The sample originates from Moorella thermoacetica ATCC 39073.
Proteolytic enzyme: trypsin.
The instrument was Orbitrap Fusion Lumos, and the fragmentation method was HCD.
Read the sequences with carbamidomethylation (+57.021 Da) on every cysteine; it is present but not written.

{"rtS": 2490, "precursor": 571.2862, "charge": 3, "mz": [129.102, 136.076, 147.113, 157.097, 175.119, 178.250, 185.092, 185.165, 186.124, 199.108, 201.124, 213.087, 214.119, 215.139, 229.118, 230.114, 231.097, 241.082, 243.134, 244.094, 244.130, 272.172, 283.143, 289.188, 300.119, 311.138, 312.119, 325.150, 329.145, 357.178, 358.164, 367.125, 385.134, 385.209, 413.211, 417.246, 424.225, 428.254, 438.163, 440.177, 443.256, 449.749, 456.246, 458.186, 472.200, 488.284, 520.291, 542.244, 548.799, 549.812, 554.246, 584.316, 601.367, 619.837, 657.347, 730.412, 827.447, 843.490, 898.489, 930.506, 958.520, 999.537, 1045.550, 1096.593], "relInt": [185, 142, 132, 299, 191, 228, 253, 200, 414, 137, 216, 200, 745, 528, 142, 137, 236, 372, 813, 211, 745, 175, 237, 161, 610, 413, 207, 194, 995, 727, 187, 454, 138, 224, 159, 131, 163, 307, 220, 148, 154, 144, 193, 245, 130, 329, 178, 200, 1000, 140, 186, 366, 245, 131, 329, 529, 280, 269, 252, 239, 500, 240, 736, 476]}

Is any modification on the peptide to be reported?
None to report.

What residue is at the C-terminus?
Arginine (R)

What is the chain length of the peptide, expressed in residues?
It contains 17 residues.

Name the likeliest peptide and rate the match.
EEGSAAAPTAGLHFTPR
Match confidence: 99%

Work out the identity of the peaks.
175.119 [y1] | 214.119 [int AAA] | 230.114 [int SAA] | 231.097 [a2] | 241.082 [b2-H2O] | 272.172 [y2] | 385.134 [b4-H2O] | 449.749 [y8++] | 520.291 [y4] | 548.799 [y10++] | 584.316 [y11++] | 619.837 [y12++] | 657.347 [y5] | 827.447 [y7] | 898.489 [y8] | 999.537 [y9] | 1096.593 [y10]

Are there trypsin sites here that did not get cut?
Count: 0.